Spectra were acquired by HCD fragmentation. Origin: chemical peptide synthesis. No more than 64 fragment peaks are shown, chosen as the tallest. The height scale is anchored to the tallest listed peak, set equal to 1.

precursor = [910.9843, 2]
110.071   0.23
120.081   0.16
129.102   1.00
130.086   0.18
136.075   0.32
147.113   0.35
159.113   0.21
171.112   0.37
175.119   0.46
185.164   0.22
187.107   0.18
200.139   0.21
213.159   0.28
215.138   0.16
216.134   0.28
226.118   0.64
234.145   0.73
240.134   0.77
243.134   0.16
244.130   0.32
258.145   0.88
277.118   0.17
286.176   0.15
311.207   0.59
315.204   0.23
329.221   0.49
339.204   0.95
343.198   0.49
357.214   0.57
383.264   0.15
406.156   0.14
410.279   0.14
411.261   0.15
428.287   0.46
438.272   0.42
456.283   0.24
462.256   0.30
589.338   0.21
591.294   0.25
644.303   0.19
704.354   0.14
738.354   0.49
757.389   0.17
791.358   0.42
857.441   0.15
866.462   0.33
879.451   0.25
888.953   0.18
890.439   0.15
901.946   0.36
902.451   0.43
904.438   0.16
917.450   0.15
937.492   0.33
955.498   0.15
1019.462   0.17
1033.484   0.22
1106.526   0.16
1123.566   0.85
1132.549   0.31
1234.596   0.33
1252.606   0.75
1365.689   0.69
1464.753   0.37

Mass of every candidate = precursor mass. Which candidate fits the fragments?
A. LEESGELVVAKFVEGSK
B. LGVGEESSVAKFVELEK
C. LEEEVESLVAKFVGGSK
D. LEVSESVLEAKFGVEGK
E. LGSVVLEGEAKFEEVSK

E.

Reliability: 99%
Annotation:
120.081 → imm. F
129.102 → y(1)-18
130.086 → y(1)-17
147.113 → y(1)
159.113 → internal-SV-28
171.112 → b(2)
185.164 → internal-VL-28
187.107 → internal-SV
200.139 → internal-AK
213.159 → internal-VL
215.138 → internal-LE-28
216.134 → y(2)-18
226.118 → internal-GSV-18
234.145 → y(2)
240.134 → b(3)-18
243.134 → internal-LE
244.130 → internal-GSV
258.145 → b(3)
277.118 → internal-FE
286.176 → internal-SVV
315.204 → y(3)-18
339.204 → b(4)-18
343.198 → internal-GSVV
357.214 → b(4)
428.287 → a(5)
438.272 → b(5)-18
456.283 → b(5)
462.256 → y(4)
591.294 → y(5)
738.354 → y(6)
866.462 → y(7)
937.492 → y(8)
955.498 → b(10)
1106.526 → y(10)-17
1123.566 → y(10)
1234.596 → y(11)-18
1252.606 → y(11)
1365.689 → y(12)
1464.753 → y(13)